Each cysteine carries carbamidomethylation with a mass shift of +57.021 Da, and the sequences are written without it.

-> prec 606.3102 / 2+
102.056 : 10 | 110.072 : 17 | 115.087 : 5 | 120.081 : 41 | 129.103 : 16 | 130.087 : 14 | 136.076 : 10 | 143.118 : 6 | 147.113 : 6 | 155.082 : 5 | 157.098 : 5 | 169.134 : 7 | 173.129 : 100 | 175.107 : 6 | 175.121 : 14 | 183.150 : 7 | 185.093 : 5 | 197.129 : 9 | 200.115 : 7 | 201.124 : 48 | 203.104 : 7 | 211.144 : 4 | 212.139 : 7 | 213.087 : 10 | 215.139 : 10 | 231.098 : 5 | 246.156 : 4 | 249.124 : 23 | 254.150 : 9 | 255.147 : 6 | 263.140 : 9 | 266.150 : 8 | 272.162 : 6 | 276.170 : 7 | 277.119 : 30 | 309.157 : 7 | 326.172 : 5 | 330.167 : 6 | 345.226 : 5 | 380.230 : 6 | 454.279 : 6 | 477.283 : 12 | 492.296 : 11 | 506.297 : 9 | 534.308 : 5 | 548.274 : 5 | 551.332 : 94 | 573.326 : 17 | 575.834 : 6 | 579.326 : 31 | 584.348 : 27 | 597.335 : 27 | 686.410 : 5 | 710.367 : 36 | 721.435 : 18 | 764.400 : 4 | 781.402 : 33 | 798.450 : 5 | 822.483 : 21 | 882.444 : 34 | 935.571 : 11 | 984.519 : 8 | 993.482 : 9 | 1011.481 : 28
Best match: SLETAMSFVAR, 0.99
Modified residues: none | Chemical formula: C52H86N14O17S | Monoisotopic mass: 1210.6016 Da | Bond coverage: 9 of 10 | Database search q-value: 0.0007 | Protein's organism: Homo sapiens | Observed mass: 1210.606 Da | Specificity: one end was not made by the enzyme | Residues whose order the peaks leave open: S1-L2
What each peak is: imm. E at 102.056, imm. F at 120.081, a2 at 173.129, y1 at 175.121, b2 at 201.124, int ET-CO at 203.104, int ET-H2O at 213.087, int ET at 231.098, y2 at 246.156, b3 at 330.167, y3 at 345.226, y4 at 492.296, y5 at 579.326, y6 at 710.367, y7 at 781.402, y8 at 882.444, y9-H2O at 993.482, y9 at 1011.481

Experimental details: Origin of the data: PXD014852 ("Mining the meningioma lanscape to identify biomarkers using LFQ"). organism=Homo sapiens. Experimental condition: material: brain tumor tissue; clinical group: meningioma. Enzymatic digestion was performed using trypsin. The fragmentation method was HCD, and the measurements were made on Q Exactive.